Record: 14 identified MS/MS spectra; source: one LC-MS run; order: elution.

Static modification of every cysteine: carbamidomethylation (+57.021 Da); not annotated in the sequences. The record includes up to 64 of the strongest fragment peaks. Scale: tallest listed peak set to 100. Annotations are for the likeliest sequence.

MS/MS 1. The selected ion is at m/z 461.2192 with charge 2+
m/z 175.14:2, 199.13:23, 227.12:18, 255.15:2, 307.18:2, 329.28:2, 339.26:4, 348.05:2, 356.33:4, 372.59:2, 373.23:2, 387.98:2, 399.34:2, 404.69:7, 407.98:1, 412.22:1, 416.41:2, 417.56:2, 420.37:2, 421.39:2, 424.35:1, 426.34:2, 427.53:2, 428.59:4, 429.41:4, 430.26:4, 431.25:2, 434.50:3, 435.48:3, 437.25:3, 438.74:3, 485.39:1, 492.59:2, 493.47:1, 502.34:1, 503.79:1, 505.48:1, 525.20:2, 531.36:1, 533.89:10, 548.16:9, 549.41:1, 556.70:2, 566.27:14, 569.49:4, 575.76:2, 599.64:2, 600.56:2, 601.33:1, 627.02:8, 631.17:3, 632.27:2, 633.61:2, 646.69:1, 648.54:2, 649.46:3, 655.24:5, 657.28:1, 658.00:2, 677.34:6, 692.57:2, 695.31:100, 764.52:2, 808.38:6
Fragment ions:
- 199.13: a2
- 227.12: b2
- 356.33: b3
- 404.69: y6^2
- 437.25: y3
- 548.16: y4-H2O
- 566.27: y4
- 677.34: y5-H2O
- 695.31: y5
- 808.38: y6
Candidate: IIEEM(+15.99)DR
How sure: very strong
Next best: none

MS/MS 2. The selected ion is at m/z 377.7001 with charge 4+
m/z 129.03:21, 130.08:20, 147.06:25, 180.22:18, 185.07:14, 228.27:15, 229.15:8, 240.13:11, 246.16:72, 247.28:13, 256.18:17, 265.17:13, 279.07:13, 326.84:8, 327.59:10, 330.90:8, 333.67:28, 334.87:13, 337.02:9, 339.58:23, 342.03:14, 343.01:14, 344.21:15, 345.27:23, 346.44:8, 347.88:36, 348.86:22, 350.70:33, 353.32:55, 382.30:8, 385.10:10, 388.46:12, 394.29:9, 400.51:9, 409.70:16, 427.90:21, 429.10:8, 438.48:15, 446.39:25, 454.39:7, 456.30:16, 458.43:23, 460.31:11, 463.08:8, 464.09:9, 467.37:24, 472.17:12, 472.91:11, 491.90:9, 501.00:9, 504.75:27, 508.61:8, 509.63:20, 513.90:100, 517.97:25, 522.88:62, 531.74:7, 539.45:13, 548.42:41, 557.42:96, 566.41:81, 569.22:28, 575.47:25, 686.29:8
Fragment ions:
- 147.06: y1
- 228.27: y2-H2O
- 246.16: y2
- 345.27: b3
- 446.39: y4
- 456.30: b4-H2O
- 467.37: y8^2
- 517.97: y9^2
- 522.88: b9-H2O^2
- 531.74: b9^2
- 557.42: b5-H2O
- 566.41: b10-H2O^2
- 575.47: b10^2 or b5
- 686.29: b6-H2O
Candidate: EKSETEKETSLVK
How sure: very strong
Next best: none

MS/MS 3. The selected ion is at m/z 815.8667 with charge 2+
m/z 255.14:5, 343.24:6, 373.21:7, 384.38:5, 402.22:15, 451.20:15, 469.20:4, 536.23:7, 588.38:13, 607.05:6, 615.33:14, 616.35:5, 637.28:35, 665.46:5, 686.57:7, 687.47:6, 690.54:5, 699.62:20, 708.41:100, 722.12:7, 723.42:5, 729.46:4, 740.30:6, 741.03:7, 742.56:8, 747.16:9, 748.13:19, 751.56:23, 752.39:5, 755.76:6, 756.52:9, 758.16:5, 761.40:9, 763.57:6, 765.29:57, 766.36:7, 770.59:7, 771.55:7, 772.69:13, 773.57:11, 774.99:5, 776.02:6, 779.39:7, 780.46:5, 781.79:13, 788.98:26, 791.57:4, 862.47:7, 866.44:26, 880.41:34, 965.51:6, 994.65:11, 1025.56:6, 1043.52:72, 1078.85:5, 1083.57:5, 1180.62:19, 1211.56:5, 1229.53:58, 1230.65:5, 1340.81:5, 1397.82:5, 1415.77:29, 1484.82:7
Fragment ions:
- 384.38: b3-H2O
- 402.22: b3
- 451.20: y4
- 588.38: b4
- 615.33: y10^2
- 637.28: y6
- 699.62: b11^2 or y11-H2O^2
- 708.41: y11^2
- 723.42: a5
- 751.56: b5
- 752.39: b5+i
- 765.29: y7
- 766.36: y7+i
- 772.69: y12^2
- 862.47: y8-H2O
- 866.44: b6
- 880.41: y8
- 994.65: b7
- 1025.56: y9-H2O
- 1043.52: y9
- 1180.62: b9
- 1211.56: y10-H2O
- 1229.53: y10
- 1230.65: y10+i
- 1415.77: y11
- 1484.82: b12
Candidate: SKWWYDKGECGSK
How sure: very strong
Next best: none

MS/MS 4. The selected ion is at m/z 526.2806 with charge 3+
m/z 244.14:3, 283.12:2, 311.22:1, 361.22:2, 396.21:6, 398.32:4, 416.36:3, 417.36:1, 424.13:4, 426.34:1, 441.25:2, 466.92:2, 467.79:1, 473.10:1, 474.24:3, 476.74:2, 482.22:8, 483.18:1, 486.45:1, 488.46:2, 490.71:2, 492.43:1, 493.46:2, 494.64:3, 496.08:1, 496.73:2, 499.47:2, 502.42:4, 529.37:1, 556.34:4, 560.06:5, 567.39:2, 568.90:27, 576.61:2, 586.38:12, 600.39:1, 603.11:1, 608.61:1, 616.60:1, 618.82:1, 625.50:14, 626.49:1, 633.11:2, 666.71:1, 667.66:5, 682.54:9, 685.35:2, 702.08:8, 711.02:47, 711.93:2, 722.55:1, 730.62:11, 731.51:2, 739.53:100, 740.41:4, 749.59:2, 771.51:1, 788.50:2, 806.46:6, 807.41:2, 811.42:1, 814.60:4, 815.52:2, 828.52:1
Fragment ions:
- 244.14: y2
- 398.32: y4-H2O
- 416.36: y4
- 502.42: y10-H2O^2
- 556.34: b6
- 568.90: y11^2
- 586.38: y6
- 625.50: y12^2
- 682.54: y13^2
- 711.02: y14^2
- 730.62: y15-H2O^2
- 739.53: y15^2
- 749.59: y7
- 806.46: y8
- 807.41: y8+i
Candidate: VGGNLDSKGYGIATPK
How sure: very strong
Next best: none

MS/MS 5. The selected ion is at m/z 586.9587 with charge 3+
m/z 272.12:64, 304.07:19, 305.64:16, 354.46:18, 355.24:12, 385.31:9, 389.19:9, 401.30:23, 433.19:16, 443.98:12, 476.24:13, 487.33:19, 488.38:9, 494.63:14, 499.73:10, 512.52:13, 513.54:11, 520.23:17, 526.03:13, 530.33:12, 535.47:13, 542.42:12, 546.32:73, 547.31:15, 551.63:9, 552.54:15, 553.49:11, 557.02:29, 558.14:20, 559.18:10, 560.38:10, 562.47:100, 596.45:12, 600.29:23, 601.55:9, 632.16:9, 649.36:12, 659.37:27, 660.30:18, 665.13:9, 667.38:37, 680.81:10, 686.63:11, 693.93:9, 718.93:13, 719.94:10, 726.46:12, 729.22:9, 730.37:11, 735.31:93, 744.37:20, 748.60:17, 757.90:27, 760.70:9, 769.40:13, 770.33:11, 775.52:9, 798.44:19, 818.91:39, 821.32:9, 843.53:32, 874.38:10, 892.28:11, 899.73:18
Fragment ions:
- 272.12: y2
- 596.45: b5
- 649.36: b6-H2O or b12-H2O^2
- 667.38: b6
- 735.31: b14-H2O^2
- 744.37: b14^2
- 798.44: b7
Candidate: LLQQLAMTGTEEGDPR
How sure: strong
Next best: none

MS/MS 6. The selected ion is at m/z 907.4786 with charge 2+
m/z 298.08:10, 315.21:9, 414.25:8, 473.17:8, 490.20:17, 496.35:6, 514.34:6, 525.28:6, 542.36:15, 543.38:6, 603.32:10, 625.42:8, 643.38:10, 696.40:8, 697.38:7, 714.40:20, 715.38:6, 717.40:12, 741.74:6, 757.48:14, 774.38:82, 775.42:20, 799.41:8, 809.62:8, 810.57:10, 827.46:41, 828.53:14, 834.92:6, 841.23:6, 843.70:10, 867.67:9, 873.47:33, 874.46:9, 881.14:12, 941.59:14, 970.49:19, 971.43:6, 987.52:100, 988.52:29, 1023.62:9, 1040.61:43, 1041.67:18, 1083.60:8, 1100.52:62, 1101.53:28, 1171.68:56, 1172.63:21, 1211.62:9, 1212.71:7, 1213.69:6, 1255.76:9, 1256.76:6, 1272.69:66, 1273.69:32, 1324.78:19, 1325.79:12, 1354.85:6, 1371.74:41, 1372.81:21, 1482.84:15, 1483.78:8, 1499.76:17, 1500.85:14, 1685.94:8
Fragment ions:
- 298.08: b2-NH3
- 315.21: b2
- 473.17: y4-NH3
- 490.20: y4
- 514.34: a4
- 525.28: b4-NH3
- 542.36: b4
- 543.38: b4+i
- 603.32: y5
- 625.42: b5-H2O
- 643.38: b5
- 696.40: b6-H2O
- 714.40: b6
- 715.38: b6+i
- 717.40: y6
- 774.38: y7
- 775.42: y7+i
- 799.41: a7
- 809.62: b7-H2O
- 810.57: b7-NH3
- 827.46: b7
- 828.53: b7+i
- 843.70: y15^2
- 873.47: y8
- 874.46: y8+i
- 941.59: b8
- 970.49: y9-NH3
- 971.43: y9-NH3+i
- 987.52: y9
- 988.52: y9+i
- 1023.62: b9-NH3
- 1040.61: b9
- 1041.67: b9+i
- 1083.60: y10-NH3
- 1100.52: y10
- 1101.53: y10+i
- 1171.68: y11
- 1172.63: y11+i
- 1211.62: b11
- 1212.71: b11+i
- 1272.69: y12
- 1273.69: y12+i
- 1324.78: b12
- 1325.79: b12+i
- 1354.85: y13-NH3
- 1371.74: y13
- 1372.81: y13+i
- 1482.84: y14-NH3
- 1483.78: y14-NH3+i
- 1499.76: y14
- 1500.85: y14+i
- 1685.94: y15
Candidate: KWQVTAINVGNINNDK
How sure: very strong
Next best: none

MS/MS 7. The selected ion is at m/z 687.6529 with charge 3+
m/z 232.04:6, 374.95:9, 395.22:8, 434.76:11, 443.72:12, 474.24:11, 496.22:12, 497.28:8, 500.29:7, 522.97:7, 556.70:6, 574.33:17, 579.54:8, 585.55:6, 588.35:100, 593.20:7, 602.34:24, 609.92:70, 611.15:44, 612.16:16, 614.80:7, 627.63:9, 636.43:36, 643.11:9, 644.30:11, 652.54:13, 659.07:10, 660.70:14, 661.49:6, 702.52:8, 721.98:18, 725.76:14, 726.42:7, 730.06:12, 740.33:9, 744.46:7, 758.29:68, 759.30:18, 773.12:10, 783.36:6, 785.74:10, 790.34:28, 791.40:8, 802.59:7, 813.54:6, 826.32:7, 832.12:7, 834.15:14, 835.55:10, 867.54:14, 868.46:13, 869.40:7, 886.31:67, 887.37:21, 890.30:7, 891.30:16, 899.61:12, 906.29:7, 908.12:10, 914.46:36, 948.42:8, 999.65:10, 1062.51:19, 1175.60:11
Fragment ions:
- 232.04: y2
- 374.95: b3
- 395.22: y3
- 443.72: y7^2
- 474.24: b4
- 496.22: y4
- 500.29: y8^2
- 588.35: b11^2
- 593.20: y5-H2O
- 602.34: b5
- 636.43: y11^2
- 652.54: b12^2
- 725.76: b13^2
- 740.33: y6-H2O
- 758.29: y6
- 759.30: y6+i
- 783.36: b14^2
- 790.34: b7
- 791.40: b7+i
- 834.15: b15^2
- 886.31: y7
- 887.37: y7+i
- 891.30: b8
- 906.29: b16-H2O^2
- 908.12: y16^2
- 948.42: b9
- 999.65: y8
- 1062.51: b10
- 1175.60: b11
Candidate: M(+15.99)VQVQGMTGNIQFDTYGR
How sure: very strong
Next best: none

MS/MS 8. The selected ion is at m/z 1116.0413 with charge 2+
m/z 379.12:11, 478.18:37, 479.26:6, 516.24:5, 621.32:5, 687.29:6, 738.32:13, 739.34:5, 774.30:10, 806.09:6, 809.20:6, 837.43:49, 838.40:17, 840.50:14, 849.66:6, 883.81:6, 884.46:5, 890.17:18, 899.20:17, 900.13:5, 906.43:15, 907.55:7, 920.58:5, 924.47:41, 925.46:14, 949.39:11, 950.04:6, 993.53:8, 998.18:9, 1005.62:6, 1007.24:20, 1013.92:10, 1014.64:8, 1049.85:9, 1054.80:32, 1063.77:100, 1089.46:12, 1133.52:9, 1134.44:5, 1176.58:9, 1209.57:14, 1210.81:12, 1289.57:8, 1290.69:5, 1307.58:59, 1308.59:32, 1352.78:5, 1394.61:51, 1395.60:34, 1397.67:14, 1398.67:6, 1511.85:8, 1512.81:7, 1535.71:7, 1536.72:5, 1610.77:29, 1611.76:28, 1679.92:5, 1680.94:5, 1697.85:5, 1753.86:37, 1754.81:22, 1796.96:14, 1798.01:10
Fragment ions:
- 379.12: b4
- 478.18: b5
- 479.26: b5+i
- 516.24: y5-H2O
- 621.32: y6
- 738.32: b7
- 739.34: b7+i
- 837.43: b8
- 838.40: b8+i
- 840.50: b17-H2O^2
- 899.20: b18^2
- 906.43: b9-H2O
- 907.55: b9-H2O+i
- 924.47: b9
- 925.46: b9+i
- 949.39: b19^2
- 993.53: a10
- 1007.24: b20^2
- 1063.77: b21^2
- 1209.57: b12
- 1289.57: y13-H2O
- 1290.69: y13-H2O+i
- 1307.58: y13
- 1308.59: y13+i
- 1394.61: y14
- 1395.60: y14+i
- 1397.67: b14
- 1398.67: b14+i
- 1610.77: b16
- 1611.76: b16+i
- 1679.92: b17-H2O
- 1680.94: b17-H2O+i
- 1697.85: b17
- 1753.86: y17
- 1754.81: y17+i
- 1796.96: b18
- 1798.01: b18+i
Candidate: AVHAVPYVSPGMGMNVSVTDLS
How sure: very strong
Next best: none

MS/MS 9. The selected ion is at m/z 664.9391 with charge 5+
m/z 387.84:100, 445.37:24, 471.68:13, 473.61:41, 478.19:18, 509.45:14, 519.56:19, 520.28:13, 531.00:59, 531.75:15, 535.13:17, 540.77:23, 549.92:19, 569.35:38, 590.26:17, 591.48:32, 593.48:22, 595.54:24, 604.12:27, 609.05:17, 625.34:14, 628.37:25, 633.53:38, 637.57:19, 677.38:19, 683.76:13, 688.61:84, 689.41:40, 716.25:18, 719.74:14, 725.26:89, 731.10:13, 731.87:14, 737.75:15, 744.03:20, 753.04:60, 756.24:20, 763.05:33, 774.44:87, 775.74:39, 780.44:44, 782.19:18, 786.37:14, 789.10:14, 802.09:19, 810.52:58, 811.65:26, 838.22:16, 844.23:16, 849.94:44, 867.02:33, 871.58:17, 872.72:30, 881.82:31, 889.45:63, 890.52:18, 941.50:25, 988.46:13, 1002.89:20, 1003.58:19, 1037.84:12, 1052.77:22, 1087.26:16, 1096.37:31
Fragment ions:
- 387.84: y8^2
- 445.37: y9^2
- 509.45: y10^2
- 569.35: b11^2
- 590.26: y6
- 677.38: y7
- 774.44: y8
- 780.44: y15^2 or b14^2
- 838.22: y16^2
- 849.94: b23^3
- 867.02: y24^3
- 881.82: y17^2 or b16^2
- 889.45: y9
- 890.52: y9+i
- 941.50: b9
- 1002.89: b18^2 or y28^3
- 1052.77: b19^2
- 1096.37: b20^2
Candidate: VSEGPRPFAPVFFQSDDKVSLQDPSALATSK
How sure: very strong
Next best: none

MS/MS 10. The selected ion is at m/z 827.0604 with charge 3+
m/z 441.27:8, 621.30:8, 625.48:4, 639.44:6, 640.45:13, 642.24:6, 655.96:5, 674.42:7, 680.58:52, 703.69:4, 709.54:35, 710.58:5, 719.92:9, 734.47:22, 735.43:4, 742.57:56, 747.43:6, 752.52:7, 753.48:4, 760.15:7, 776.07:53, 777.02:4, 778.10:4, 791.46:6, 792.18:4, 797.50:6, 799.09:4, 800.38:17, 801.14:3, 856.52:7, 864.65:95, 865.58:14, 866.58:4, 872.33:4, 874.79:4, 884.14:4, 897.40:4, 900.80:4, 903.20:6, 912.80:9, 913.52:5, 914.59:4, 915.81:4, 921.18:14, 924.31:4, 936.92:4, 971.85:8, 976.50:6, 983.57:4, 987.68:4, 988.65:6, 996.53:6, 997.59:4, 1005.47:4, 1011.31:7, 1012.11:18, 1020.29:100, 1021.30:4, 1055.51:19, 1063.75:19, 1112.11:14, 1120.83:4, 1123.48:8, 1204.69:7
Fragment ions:
- 441.27: b4
- 621.30: b6-H2O
- 639.44: b6
- 640.45: y10^2
- 680.58: y17^3
- 709.54: y18^3
- 734.47: b7-H2O
- 742.57: y12^2
- 752.52: b7
- 864.65: y14^2
- 913.52: y7
- 921.18: y15^2
- 971.85: y16^2
- 996.53: b9
- 997.59: b9+i
- 1020.29: y17^2
- 1063.75: y18^2
- 1123.48: y9
Candidate: (-17.03)-QEISPTLLMGM(+15.99)RPLCSAQYER
How sure: strong
Next best: none

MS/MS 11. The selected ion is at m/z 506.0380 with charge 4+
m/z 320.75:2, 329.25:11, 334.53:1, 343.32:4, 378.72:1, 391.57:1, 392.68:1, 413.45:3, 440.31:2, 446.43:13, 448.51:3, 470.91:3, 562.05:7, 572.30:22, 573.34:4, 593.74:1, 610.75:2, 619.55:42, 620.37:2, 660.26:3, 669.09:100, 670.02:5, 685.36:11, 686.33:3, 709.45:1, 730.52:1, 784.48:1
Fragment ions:
- 413.45: y11^3
- 446.43: y12^3
- 448.51: y8^2
- 562.05: y10^2
- 572.30: b5
- 573.34: b5+i
- 619.55: y11^2
- 669.09: y12^2
- 685.36: b6
- 686.33: b6+i
Candidate: DKVNDIVDQVITIGKHVK
How sure: strong
Next best: none

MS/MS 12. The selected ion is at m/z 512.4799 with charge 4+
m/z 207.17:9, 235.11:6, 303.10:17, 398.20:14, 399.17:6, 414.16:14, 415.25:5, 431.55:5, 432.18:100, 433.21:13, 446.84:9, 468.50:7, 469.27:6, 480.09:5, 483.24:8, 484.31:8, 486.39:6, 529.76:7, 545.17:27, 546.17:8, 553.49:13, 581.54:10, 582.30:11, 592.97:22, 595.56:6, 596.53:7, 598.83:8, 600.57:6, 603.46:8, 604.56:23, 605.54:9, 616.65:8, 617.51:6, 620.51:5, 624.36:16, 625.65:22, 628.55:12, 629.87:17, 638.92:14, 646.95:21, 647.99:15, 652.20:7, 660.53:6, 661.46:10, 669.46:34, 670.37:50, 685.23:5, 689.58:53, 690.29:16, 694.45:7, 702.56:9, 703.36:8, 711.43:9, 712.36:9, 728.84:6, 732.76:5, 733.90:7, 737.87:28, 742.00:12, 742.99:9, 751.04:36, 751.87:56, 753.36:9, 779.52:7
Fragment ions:
- 432.18: b7^2
- 545.17: y13^3
- 592.97: y10^2
- 711.43: y6
Candidate: TVVDEYRDPNM(+15.99)NEAYSK
How sure: strong
Next best: none

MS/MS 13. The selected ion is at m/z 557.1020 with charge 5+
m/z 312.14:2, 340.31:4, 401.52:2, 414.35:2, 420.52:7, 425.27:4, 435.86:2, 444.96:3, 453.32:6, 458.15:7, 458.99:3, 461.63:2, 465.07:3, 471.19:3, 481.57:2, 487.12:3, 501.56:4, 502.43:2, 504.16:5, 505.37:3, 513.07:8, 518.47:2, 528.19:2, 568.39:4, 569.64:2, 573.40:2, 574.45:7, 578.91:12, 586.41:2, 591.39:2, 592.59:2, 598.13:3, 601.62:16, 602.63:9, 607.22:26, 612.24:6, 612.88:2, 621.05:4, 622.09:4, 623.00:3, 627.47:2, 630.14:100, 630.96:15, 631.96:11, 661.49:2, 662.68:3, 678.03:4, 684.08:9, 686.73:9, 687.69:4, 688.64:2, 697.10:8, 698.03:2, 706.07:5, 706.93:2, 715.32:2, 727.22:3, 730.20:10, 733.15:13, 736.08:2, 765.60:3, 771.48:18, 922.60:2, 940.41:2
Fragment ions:
- 471.19: b4
- 601.62: y10^2
- 630.14: y11^2
- 684.08: y18^3
- 686.73: y12^2
- 715.32: b6-H2O
- 730.20: y13^2
- 733.15: b6 or y19^3
- 771.48: y20^3
Candidate: EEVIDFSKPFMSLGISIM(+15.99)IKKPQK
How sure: strong
Next best: none

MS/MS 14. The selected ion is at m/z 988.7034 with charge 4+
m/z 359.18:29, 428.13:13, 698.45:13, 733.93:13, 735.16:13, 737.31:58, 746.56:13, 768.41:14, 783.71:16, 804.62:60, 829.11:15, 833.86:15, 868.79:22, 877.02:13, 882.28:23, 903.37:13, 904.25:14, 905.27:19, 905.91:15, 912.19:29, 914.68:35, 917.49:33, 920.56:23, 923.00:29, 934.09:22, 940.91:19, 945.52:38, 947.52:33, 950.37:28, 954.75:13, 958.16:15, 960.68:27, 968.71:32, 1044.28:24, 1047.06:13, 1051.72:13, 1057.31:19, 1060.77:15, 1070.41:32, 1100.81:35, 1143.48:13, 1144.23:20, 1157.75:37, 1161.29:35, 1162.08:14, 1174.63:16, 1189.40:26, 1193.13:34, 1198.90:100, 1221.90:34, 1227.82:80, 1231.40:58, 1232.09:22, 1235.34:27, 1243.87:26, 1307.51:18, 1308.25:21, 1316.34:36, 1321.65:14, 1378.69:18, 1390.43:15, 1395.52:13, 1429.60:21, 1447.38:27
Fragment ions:
- 359.18: y3
- 428.13: b4
- 733.93: y13^2
- 737.31: b7
- 804.62: y7
- 833.86: y15^2
- 920.56: b17^2
- 1057.31: y18^2
- 1070.41: b19^2
- 1100.81: y19^2
- 1143.48: b20^2
- 1157.75: y20^2
- 1174.63: b11
- 1231.40: y21^2
- 1243.87: b22^2
- 1316.34: y23^2
- 1321.65: b12
- 1378.69: b13
Candidate: DPQSPPDPPNEFGIFNSLWFSLGAFMQQGCDISPR
How sure: strong
Next best: none

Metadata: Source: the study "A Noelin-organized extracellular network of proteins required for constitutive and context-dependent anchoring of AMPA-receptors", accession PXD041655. The study's record names Mus musculus and Rattus norvegicus. The sample: method: Orbitrap Elite, nanoLC-MS/MS, CID top-10, positive; genotype: wild type; treatment: affinity purification with anti-GluA1-4 antibody mix. The proteins had been digested by trypsin. Peptides were fragmented with CID. Fragment m/z values are accurate only to about 0.5.